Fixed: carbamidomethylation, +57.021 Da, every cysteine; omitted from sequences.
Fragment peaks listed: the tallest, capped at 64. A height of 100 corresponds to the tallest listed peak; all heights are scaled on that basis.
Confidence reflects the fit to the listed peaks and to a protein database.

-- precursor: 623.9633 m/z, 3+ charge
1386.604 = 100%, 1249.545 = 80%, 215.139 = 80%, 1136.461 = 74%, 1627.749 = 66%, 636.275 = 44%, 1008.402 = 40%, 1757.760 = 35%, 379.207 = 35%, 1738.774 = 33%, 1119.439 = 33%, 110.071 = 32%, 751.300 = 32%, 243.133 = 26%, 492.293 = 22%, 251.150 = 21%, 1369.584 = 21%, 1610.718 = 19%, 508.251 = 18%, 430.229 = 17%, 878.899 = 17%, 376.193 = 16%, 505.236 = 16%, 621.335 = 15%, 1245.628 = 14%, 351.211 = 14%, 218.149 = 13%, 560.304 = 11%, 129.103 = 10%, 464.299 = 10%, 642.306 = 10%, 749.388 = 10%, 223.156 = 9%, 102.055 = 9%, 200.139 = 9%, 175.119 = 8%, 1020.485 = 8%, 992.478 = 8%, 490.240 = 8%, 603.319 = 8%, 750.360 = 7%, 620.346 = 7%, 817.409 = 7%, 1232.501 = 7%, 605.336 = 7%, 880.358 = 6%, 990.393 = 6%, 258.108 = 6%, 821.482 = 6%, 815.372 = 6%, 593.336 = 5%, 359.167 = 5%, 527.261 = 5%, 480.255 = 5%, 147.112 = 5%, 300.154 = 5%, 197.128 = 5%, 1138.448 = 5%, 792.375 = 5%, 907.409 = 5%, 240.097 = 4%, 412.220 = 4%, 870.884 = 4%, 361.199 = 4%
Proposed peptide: LEGAIHLQEQDMENSR (very high, 99%)
Modifications: none
Molecular formula: C76H124N24O29S
Calculated mass: 1868.8687 Da
Intensity explained: 77%
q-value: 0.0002
Observed mass: 1868.868 Da
Order not shown by the fragments: A4-I5, E9-Q10, N14-S15
Peak assignments:
175.119 y1 +R
376.193 y3 +NS
505.236 y4 +E
636.275 y5 +M
751.300 y6 +D
1008.402 y8 +EQ
1136.461 y9 +Q
1249.545 y10 +L
1386.604 y11 +H
1627.749 y14 +GAI
878.899 y15++ +E
243.133 b2 +LE
300.154 b3 +G
621.335 b6 +AIH
359.167 y3-NH3
990.393 y8-H2O
1119.439 y9-NH3
1369.584 y11-NH3
1610.718 y14-NH3
1738.774 y15-H2O
603.319 b6-H2O
215.139 a2
593.336 a6
223.156 int. IH-CO
240.097 int. QE-H2O
251.150 int. IH
258.108 int. QE
379.207 int. HLQ
492.293 int. IHLQ
508.251 int. HLQE
102.055 E immonium
110.071 H immonium

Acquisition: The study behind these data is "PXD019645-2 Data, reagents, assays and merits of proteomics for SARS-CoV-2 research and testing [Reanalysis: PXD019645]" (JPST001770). Enzyme used for proteolysis: trypsin. The instrument was Orbitrap Fusion Lumos.